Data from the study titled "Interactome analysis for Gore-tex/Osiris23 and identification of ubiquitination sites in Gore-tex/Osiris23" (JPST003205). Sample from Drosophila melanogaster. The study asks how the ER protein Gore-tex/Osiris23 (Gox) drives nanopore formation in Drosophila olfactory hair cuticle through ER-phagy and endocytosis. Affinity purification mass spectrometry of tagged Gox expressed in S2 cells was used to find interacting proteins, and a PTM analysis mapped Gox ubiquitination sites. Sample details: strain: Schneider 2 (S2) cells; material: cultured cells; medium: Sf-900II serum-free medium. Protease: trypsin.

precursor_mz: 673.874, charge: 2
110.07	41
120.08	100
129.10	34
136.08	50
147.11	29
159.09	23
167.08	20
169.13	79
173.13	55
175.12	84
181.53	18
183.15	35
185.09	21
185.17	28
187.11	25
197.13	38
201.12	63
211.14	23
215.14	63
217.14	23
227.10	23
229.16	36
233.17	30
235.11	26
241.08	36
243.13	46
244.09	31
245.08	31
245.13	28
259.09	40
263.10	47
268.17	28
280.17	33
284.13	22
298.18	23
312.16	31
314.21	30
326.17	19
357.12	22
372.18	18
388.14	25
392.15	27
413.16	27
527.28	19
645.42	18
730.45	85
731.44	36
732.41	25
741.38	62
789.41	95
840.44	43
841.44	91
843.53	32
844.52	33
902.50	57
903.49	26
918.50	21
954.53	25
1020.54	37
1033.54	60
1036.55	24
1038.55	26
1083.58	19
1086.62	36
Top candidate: SLIMLGEIDVTR (fairly confident, 90%)
PTMs: none | Formula: C58H103N15O19S | Matched intensity: 18% | Backbone bonds with an ion: 5 of 11 | Measured neutral mass: 1345.733 Da
Ions assigned:
ion	m/z
y1 +R	175.12
y7	789.41
y8 +L	902.50
y9 +M	1033.54
b2 +SL	201.12
b3 +I	314.21
a2	173.13